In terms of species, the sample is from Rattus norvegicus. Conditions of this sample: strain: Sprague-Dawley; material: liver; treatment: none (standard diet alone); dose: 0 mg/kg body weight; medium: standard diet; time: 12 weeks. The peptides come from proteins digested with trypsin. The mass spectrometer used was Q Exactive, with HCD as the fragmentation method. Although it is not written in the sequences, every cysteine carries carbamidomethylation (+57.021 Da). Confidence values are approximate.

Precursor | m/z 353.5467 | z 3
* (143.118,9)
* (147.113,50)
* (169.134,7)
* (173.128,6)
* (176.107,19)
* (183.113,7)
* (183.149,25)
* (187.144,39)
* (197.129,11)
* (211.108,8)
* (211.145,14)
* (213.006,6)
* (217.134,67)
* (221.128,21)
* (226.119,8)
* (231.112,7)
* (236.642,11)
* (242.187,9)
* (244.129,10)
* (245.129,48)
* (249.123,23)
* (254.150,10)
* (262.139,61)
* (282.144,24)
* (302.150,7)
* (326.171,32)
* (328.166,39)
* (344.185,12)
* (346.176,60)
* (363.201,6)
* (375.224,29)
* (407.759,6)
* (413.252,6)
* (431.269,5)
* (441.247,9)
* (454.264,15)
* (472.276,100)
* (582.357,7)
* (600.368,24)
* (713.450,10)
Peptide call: PFTIKPLDK
Reliability: 99%
Mods: none; Calculated mass: 1057.6172 Da; Matched intensity: 78%; Backbone bonds with an ion: 7 of 8; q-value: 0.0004; Source protein: Transketolase (Tkt, P50137); Position in protein: 534-542; Precursor neutral mass: 1057.618 Da; Cleavage: one end was not made by the enzyme
Fragment assignments: [(472.276, "y4"), (217.134, "a2"), (262.139, "y2"), (346.176, "b3"), (147.113, "y1"), (245.129, "b2"), (328.166, "b3-H2O"), (326.171, "int(PLD)"), (375.224, "y3"), (183.149, "int(PL-CO)"), (600.368, "y5"), (249.123, "int(FT)"), (221.128, "int(FT-CO)"), (454.264, "y4-H2O"), (211.145, "int(PL)"), (236.642, "y4++"), (244.129, "y2-H2O"), (713.450, "y6"), (441.247, "b4-H2O"), (242.187, "int(IK)"), (582.357, "y5-H2O"), (231.112, "int(FT-H2O)"), (407.759, "y7++")]